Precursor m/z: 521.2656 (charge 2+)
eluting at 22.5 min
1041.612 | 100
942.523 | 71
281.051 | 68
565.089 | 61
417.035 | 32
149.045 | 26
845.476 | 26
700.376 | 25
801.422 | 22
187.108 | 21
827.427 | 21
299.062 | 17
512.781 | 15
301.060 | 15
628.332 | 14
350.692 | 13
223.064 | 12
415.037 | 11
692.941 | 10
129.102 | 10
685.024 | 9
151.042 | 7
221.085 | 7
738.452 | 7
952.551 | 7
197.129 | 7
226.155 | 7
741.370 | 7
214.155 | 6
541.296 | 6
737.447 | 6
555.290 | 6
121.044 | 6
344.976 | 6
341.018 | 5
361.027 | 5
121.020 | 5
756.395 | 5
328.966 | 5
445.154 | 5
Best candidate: DVAQSPEAPK, 90%
PTMs: none
Elemental formula: C44H72N12O17
Calculated monoisotopic mass: 1040.5138 Da
Precursor mass error: +2.7 ppm
Explained intensity: 12%
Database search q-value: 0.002
Taxon: Homo sapiens
Residues the ladder does not order: D1-V2, P6-K10
Fragment matches:
187.108	a2
827.427	y8
628.332	y6
129.102	y1-H2O
226.155	y2-H2O
541.296	y5
756.395	y7

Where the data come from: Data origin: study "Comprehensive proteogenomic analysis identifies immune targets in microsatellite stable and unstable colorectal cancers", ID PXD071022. The biological source of the sample is Homo sapiens. HLA class I immunopeptidomics of primary colorectal tumours was combined with matched RNA-seq. The aim was to find tumour-associated and aberrantly expressed tumour-specific antigens, and to test whether microsatellite-stable tumours are antigen poor compared with microsatellite-unstable ones. Each tumour gave one immunoprecipitation, injected twice. Experimental condition: material: primary tumor tissue (colon); clinical group: colorectal adenocarcinoma; extract: HLA class I peptides (W6/32 immunoprecipitation). Proteolytic digestion was not part of the sample preparation. The peptides were measured on Orbitrap Ascend.